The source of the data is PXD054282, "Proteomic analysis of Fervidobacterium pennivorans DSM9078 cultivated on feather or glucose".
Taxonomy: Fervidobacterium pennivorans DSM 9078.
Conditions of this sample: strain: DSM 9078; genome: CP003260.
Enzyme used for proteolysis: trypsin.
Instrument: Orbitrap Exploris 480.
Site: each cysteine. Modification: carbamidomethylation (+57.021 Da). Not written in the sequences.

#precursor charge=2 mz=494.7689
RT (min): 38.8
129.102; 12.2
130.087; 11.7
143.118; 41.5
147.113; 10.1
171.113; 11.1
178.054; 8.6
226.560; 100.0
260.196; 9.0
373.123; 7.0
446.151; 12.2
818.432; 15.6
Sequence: GLSNDEILK
Confidence: strong
Chemical formula: C42H73N11O16 | Monoisotopic mass: 987.5237 Da | Precursor mass error: -0.4 ppm | Bonds covered: 3 of 8 | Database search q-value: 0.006 | Taxon: Fervidobacterium pennivorans | Residues whose order the peaks leave open: G1-L2, S3-I7
Explained peaks: 143.118 (a2+), 818.432 (y7+), 446.151 (internal SNDE), 129.102 (y1-H2O+), 130.087 (y1-NH3+), 171.113 (b2+), 147.113 (y1+), 260.196 (y2+)